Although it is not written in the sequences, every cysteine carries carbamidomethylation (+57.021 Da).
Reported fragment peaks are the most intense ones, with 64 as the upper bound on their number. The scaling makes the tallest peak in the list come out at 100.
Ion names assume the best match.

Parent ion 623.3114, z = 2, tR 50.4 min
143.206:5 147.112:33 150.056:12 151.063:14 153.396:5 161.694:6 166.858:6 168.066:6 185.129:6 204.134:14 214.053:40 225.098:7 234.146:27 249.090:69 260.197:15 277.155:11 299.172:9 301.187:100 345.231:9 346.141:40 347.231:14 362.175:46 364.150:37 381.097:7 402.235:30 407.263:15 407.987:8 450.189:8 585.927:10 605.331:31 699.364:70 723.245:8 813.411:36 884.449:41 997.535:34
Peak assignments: y3 (301.187); y7 (699.364); b2 (249.090); b3 (362.175); y9 (884.449); y8 (813.411); y10 (997.535); y1 (147.112); y4 (402.235); y2 (204.134); int LAN (299.172); int LA (185.129)
Candidate: TM[Oxidation]LANPEATPGK
Match confidence: confident
Other candidates: -
Modifications: oxidation on M2
Calculated mass: 1244.6071 Da
Bond coverage: 8 of 11
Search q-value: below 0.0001
Source protein: Uncharacterized protein (Bd0746, Q6MPU5)
Protein positions: 136-147
Protein's organism: Bdellovibrio bacteriovorus
Observed mass: 1244.608 Da

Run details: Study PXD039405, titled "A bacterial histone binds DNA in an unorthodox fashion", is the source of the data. Sample details: organism: Bdellovibrio bacteriovorus; material: cells; extract: whole cell extract; method: Q Exactive, HCD, 120 min gradient. Digested with trypsin. Note that fragmentation was by HCD.